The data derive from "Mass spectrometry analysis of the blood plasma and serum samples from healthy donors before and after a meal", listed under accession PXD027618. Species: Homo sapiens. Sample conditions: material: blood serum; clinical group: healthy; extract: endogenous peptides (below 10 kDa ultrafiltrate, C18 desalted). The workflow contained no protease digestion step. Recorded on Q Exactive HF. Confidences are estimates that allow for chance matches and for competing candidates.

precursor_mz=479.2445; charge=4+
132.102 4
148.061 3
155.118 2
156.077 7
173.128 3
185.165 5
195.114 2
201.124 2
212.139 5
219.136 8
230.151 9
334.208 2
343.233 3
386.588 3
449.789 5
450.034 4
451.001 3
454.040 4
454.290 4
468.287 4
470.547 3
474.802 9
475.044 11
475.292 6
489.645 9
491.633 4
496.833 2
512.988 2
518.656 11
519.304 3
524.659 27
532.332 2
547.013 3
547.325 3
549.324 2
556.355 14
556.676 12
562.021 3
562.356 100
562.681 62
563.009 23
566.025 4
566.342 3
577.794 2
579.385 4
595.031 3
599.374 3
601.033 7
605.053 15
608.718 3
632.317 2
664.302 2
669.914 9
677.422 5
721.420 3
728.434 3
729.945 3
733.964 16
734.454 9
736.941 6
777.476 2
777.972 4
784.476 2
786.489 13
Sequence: SSKTDLQGSASPSKVEGVH
How sure: uncertain
Precursor neutral mass: 1912.949 Da
Fragment matches:
y1: 156.077
y12^2: 577.794
b6: 632.317